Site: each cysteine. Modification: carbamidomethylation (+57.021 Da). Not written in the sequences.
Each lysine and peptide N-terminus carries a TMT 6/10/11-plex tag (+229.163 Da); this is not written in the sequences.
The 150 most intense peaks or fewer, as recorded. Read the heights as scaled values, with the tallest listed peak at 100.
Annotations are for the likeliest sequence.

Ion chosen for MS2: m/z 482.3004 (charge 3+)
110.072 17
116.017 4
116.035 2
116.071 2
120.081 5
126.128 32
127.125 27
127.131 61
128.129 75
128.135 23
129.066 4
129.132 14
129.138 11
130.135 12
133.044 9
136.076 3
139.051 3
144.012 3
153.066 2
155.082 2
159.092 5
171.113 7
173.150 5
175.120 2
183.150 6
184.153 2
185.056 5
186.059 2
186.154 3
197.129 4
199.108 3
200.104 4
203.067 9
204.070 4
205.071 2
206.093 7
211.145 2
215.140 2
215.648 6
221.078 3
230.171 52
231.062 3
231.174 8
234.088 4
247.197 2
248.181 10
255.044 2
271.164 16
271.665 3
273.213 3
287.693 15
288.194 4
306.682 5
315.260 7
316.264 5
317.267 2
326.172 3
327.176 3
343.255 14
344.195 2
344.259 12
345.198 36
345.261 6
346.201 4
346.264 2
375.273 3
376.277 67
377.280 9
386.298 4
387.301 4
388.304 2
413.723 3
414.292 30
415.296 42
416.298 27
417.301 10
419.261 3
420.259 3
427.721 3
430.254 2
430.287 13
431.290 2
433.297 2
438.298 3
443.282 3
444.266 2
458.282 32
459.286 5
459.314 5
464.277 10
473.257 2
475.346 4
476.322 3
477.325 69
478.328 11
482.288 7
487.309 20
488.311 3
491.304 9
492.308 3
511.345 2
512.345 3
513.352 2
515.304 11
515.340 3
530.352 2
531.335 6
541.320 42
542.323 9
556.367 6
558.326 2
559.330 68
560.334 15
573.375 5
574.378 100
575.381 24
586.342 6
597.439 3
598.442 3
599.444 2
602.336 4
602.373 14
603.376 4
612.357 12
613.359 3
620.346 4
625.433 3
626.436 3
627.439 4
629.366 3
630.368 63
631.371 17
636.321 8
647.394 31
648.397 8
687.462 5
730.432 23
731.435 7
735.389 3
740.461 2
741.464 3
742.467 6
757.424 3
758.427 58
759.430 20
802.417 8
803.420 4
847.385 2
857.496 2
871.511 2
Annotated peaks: 376.28 = y1 +K | 477.33 = y2 +T | 574.38 = y3 +P | 287.69 = y3²⁺ | 687.46 = y4 +L | 345.20 = b1 +N[Deamidated] | 458.28 = b2 +I | 559.33 = b3 +T | 630.37 = b4 +A | 758.43 = b5 +Q | 871.51 = b6 +L | 459.31 = y2-H2O | 556.37 = y3-H2O | 541.32 = b3-H2O | 612.36 = b4-H2O | 430.29 = a2 | 531.34 = a3 | 602.37 = a4 | 730.43 = a5 | 171.11 = PT-CO internal | 183.15 = LP-CO internal | 197.13 = IT-H2O internal | 199.11 = PT internal | 200.10 = AQ internal | 211.15 = LP internal | 215.14 = IT internal | 230.17 = tag ion | 126.13 = reporter ion | 127.13 = reporter ion | 127.13 = reporter ion | 128.13 = reporter ion | 128.14 = reporter ion | 129.13 = reporter ion | 129.14 = reporter ion | 130.14 = reporter ion | 184.15 = LP-CO internal iso1 | 231.17 = tag ion iso1 | 288.19 = y3²⁺ iso1 | 346.20 = b1 iso1 | 377.28 = y1 iso1 | 431.29 = a2 iso1 | 459.29 = b2 iso1 | 478.33 = y2 iso1 | 542.32 = b3-H2O iso1 | 560.33 = b3 iso1 | 575.38 = y3 iso1 | 603.38 = a4 iso1 | 613.36 = b4-H2O iso1 | 631.37 = b4 iso1 | 731.44 = a5 iso1 | 759.43 = b5 iso1
Best hit: N[Deamidated]ITAQLPTK, 99%
PTMs: deamidation on N1
Chemical formula: C59[13C]8H115N13[15N]2O19
Mass error: +6.3 ppm
Source protein: Activin receptor type-1 (Acvr1, P37172)
Protein's organism: Mus musculus
Residues whose order the peaks leave open: none

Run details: Sample species: Mus musculus. Conditions of this sample: strain: C57BL/6J; material: pancreatic islets.